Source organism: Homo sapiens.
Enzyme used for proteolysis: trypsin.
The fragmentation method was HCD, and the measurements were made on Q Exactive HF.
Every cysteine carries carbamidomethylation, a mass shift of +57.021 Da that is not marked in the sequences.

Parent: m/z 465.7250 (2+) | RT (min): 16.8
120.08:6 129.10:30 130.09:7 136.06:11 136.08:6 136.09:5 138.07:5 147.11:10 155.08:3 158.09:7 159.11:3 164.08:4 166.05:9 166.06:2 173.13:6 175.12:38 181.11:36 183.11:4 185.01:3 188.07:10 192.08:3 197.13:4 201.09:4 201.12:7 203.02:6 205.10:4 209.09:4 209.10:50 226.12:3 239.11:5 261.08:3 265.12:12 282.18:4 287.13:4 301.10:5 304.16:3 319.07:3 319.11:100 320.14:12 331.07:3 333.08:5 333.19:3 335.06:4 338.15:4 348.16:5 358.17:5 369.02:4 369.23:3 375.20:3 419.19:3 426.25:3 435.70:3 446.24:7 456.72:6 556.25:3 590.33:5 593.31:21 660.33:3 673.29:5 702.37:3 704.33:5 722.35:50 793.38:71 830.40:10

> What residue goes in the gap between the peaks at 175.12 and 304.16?
The gap amounts to 129.04; the matching residue is glutamate (E) at residue mass 129.04.

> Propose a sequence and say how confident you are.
{"HAEFAAER": "99%"}

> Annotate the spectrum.
immonium F	120.08
y1-NH3	158.09
y1	175.12
a2	181.11
internal AE	201.09
b2	209.10
y2-NH3	287.13
y2	304.16
b3-H2O	320.14
b3	338.15
internal AEF	348.16
y3-NH3	358.17
y3	375.20
internal AEFA	419.19
y4	446.24
prec-H2O 2+	456.72
b5	556.25
y5	593.31
y6-H2O	704.33
y6	722.35
y7	793.38

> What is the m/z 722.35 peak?
The ion at m/z 722.35 is y6, corresponding to the last 6 residues (EFAAER), charge 1+.

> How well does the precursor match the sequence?
Against the calculated m/z of 465.7250, the error is -0.1 ppm.

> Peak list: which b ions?
b2, b3 and b5.